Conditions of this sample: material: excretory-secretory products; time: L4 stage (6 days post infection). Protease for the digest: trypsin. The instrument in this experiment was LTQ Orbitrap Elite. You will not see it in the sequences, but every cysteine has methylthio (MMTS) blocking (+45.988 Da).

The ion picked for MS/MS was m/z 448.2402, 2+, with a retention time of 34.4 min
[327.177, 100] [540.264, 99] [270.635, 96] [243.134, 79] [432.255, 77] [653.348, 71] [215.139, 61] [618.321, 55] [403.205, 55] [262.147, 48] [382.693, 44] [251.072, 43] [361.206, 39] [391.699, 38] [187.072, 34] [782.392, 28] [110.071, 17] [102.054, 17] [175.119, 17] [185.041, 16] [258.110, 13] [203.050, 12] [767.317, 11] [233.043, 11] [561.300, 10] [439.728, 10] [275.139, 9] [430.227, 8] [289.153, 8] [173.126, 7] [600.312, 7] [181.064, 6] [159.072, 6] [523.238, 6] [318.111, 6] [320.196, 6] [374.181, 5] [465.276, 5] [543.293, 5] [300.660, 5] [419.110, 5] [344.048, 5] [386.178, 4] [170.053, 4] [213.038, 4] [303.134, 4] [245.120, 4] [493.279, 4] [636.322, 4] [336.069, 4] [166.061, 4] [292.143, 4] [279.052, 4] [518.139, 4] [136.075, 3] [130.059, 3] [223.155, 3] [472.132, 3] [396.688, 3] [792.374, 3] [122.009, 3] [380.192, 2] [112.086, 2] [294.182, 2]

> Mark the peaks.
102.054 → immonium E
110.071 → immonium H
112.086 → immonium R-NH3
175.119 → y1
215.139 → a2
243.134 → b2
270.635 → y4²⁺
327.177 → y5²⁺
380.192 → internal EIH
382.693 → y6-H2O²⁺
386.178 → y3-NH3
391.699 → y6²⁺
403.205 → y3
439.728 → parent-NH3²⁺
493.279 → b4
523.238 → y4-NH3
540.264 → y4
636.322 → y5-NH3
653.348 → y5
782.392 → y6

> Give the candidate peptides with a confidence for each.
1. LEIHNNR (firm, 98%)

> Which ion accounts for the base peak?
The peak at m/z 327.177 is assigned to y5²⁺, which represents the last 5 residues (IHNNR), charge 2+.